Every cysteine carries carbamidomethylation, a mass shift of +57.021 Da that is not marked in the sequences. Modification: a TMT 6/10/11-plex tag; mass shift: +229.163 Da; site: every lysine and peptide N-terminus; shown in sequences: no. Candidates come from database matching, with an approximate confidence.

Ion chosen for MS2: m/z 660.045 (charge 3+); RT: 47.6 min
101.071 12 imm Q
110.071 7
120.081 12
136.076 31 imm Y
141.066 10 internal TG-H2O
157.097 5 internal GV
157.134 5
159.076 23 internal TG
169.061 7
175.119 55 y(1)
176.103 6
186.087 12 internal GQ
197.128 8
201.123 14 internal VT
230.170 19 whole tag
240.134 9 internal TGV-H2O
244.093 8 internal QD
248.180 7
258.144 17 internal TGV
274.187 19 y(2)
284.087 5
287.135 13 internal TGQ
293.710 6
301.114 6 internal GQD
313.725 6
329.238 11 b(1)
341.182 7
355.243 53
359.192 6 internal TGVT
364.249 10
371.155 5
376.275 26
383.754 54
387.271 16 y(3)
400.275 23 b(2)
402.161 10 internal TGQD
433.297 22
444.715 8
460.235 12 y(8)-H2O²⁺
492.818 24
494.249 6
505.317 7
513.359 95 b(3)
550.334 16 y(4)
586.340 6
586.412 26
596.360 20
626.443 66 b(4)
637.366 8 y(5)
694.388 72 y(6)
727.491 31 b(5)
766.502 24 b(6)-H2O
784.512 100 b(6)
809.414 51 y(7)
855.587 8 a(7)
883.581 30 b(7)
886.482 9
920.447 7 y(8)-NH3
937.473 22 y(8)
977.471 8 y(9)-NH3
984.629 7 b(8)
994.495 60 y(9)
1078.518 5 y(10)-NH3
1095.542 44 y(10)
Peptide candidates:
1) VALITGVTGQDGSYLVR	0.99
Modifications: only the fixed ones
Calculated monoisotopic mass: 1977.1098 Da
Share of listed intensity explained: 74%
Taxon: Oceanidesulfovibrio marinus
Measured neutral mass: 1977.113 Da

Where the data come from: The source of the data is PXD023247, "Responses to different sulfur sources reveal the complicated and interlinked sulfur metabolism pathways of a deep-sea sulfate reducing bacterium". Organism of origin: Oceanidesulfovibrio marinus. Digestion was done with trypsin. Acquired on Q Exactive Plus with HCD.